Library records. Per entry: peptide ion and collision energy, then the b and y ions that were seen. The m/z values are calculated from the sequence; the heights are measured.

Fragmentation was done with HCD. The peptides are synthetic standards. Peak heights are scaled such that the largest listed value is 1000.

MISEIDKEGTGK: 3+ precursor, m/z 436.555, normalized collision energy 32
147.11, 1000 <y1>
204.13, 180 <y2>
245.13, 135 <b2>
305.18, 74 <y3>
310.17, 78 <y6++>
332.16, 25 <b3>
362.20, 323 <y4>
367.69, 54 <y7++>
424.23, 376 <y8++>
488.75, 152 <y9++>
491.25, 307 <y5>
532.27, 923 <y10++>
574.29, 51 <b5>
588.81, 185 <y11++>
619.34, 380 <y6>
734.37, 754 <y7>
847.45, 575 <y8>
976.49, 94 <y9>
1063.53, 193 <y10>

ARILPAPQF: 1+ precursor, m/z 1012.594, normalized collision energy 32
228.15, 75 <b2>
341.23, 92 <b3>
391.20, 1000 <y3>
454.31, 117 <b4>
559.29, 562 <y5>
622.40, 148 <b6>
672.37, 85 <y6>
847.51, 96 <b8>

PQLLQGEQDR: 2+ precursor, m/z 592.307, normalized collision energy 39
175.12, 334 <y1>
226.12, 1000 <b2>
290.15, 30 <y2>
339.20, 359 <b3>
366.67, 6 <y6++>
418.20, 125 <y3>
452.29, 35 <b4>
547.25, 36 <y4>
580.35, 5 <b5>
604.27, 327 <y5>
732.33, 309 <y6>
845.41, 423 <y7>
958.50, 475 <y8>
1086.55, 104 <y9>

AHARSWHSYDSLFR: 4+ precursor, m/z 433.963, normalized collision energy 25
161.60, 15 <y2++>
175.12, 115 <y1>
209.10, 186 <b2>
218.14, 49 <y3++>
261.66, 43 <y4++>
282.81, 53 <b7+++>
311.82, 129 <b8+++>
322.19, 1000 <y2>
366.17, 23 <b9+++>
400.70, 18 <y6++>
404.52, 848 <b10+++>
423.71, 298 <b7++>
433.20, 24 <y10+++>
433.53, 173 <b11+++>
435.27, 359 <y3>
444.22, 25 <y7++>
467.23, 445 <b8++>
508.92, 327 <y12+++>
522.30, 638 <y4>
548.76, 37 <b9++>
554.60, 187 <y13+++>
606.27, 426 <b10++>
637.33, 804 <y5>
649.79, 389 <b11++>
709.35, 61 <b6>
800.39, 97 <y6>
846.41, 24 <b7>
887.43, 58 <y7>

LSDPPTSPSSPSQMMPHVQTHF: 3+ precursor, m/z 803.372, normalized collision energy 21
316.15, 44 <b3>
413.20, 41 <b4>
433.22, 21 <y7++>
611.30, 20 <b6>
698.34, 1000 <b7>
720.33, 24 <y12++>
763.85, 14 <y13++>
768.38, 22 <y6>
807.36, 18 <y14++>
855.89, 258 <y15++>
865.43, 52 <y7>
899.41, 76 <y16++>
949.93, 37 <y17++>
996.47, 12 <y8>
998.46, 143 <y18++>
1046.98, 128 <y19++>
1104.50, 24 <y20++>
1148.01, 12 <y21++>

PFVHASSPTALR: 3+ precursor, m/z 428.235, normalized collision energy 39
175.12, 857 <y1>
241.13, 823 <b4++>
245.13, 508 <b2>
276.65, 159 <b5++>
279.17, 248 <y5++>
288.20, 155 <y2>
320.17, 137 <b6++>
344.20, 246 <b3>
359.24, 540 <y3>
363.68, 20 <b7++>
460.29, 1000 <y4>
470.25, 202 <y9++>
481.26, 381 <b4>
552.29, 85 <b5>
557.34, 861 <y5>
639.32, 32 <b6>
644.37, 297 <y6>
726.36, 43 <b7>
731.40, 423 <y7>
802.44, 336 <y8>
939.50, 58 <y9>

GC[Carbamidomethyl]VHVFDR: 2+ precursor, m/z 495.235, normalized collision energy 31
175.12, 408 <y1>
218.06, 589 <b2>
277.13, 29 <b5++>
290.15, 57 <y2>
317.13, 42 <b3>
337.17, 792 <y5++>
386.71, 206 <y6++>
437.21, 500 <y3>
454.19, 267 <b4>
466.72, 117 <y7++>
536.28, 821 <y4>
553.26, 125 <b5>
673.34, 1000 <y5>
700.32, 22 <b6>
772.41, 381 <y6>
815.35, 52 <b7>

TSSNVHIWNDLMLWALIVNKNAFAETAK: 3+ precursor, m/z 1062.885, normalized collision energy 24
147.11, 135 <y1>
218.15, 100 <y2>
319.20, 229 <y3>
390.16, 103 <b4>
448.24, 106 <y4>
489.23, 338 <b5>
519.28, 101 <y5>
547.29, 59 <y10++>
596.82, 87 <y11++>
626.29, 475 <b6>
653.36, 175 <y12++>
666.35, 57 <y6>
699.83, 54 <b12++>
709.90, 147 <y13++>
739.37, 896 <b7>
745.42, 102 <y14++>
756.37, 179 <b13++>
838.46, 174 <y15++>
851.43, 236 <y8>
884.93, 495 <b15++>
925.45, 127 <b8>
941.47, 385 <b16++>
979.52, 132 <y9>
998.01, 116 <b17++>
1017.07, 125 <y18++>
1039.50, 137 <b9>
1047.55, 141 <b18++>
1093.56, 342 <y10>
1131.60, 248 <y20++>
1154.52, 118 <b10>
1192.63, 405 <y11>
1224.64, 1000 <y21++>
1225.64, 607 <b21++>
1261.15, 129 <b22++>
1267.61, 108 <b11>
1281.18, 377 <y22++>
1305.72, 177 <y12>
1349.71, 549 <y23++>
1434.73, 89 <b25++>
1511.73, 149 <b13>

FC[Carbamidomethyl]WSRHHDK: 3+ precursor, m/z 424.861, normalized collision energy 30
147.11, 317 <y1>
262.14, 283 <y2>
308.11, 116 <b2>
390.20, 185 <y6++>
399.20, 126 <y3>
483.24, 737 <y7++>
536.26, 61 <y4>
563.25, 1000 <y8++>
692.36, 42 <y5>
737.32, 38 <b5>
779.39, 112 <y6>

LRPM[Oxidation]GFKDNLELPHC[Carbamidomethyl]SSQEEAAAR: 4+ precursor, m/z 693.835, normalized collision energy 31
175.12, 361 <y1>
246.16, 133 <y2>
270.19, 546 <b2>
317.19, 209 <y3>
388.23, 553 <y4>
439.89, 47 <b11+++>
481.25, 335 <b8++>
514.28, 97 <b4>
517.27, 621 <y5>
538.27, 243 <b9++>
555.62, 146 <b14+++>
571.30, 196 <b5>
594.81, 180 <b10++>
608.97, 87 <b15+++>
623.27, 427 <y11++>
637.98, 60 <b16+++>
646.32, 588 <y6>
659.33, 356 <b11++>
671.79, 1000 <y12++>
715.88, 304 <b12++>
718.37, 466 <b6>
728.34, 203 <y13++>
764.40, 122 <b13++>
774.37, 340 <y7>
792.86, 166 <y14++>
832.93, 210 <b14++>
846.47, 147 <b7>
849.40, 138 <y15++>
861.41, 518 <y8>
906.42, 89 <y16++>
948.44, 728 <y9>
961.49, 134 <b8>
963.93, 166 <y17++>
1108.47, 561 <y10>
1245.53, 118 <y11>
1342.58, 299 <y12>